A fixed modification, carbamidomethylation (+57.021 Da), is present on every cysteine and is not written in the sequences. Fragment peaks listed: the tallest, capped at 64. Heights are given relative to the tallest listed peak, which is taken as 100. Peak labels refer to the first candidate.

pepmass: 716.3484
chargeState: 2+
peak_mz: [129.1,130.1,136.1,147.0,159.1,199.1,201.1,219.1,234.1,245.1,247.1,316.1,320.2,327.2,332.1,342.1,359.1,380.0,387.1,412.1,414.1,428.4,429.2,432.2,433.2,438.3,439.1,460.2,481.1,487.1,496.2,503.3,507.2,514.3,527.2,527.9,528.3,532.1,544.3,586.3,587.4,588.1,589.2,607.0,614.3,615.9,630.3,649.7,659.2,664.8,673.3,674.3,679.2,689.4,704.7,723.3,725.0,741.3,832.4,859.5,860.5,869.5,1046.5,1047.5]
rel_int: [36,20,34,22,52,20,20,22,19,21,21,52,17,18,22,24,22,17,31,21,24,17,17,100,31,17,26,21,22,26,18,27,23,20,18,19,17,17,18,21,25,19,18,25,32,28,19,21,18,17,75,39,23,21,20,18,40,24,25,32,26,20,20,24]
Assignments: 432.2 (y4), 673.3 (y7), 316.1 (b3), 159.1 (imm W), 674.3 (y7 iso1), 129.1 (y1-18), 859.5 (y8), 387.1 (b4), 433.2 (y4 iso1), 503.3 (y5), 741.3 (b6-18), 147.0 (y1), 359.1 (a4), 201.1 (b2), 234.1 (y2)
Leading candidate: AEDAWWGLAPTSK
P(correct): 0.99
Molecular formula: C66H94N16O20
Calculated mass: 1430.6830 Da
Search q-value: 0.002
Protein's organism: Trichodesmium erythraeum
Neutral mass: 1430.682 Da

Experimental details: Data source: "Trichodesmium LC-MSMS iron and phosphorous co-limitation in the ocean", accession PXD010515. Source species: Trichodesmium erythraeum IMS101. The sample: strain: IMS101. Proteolysis was carried out with trypsin. Acquisition instrument: Orbitrap Fusion. The fragment scans are low resolution (about ±0.5 m/z).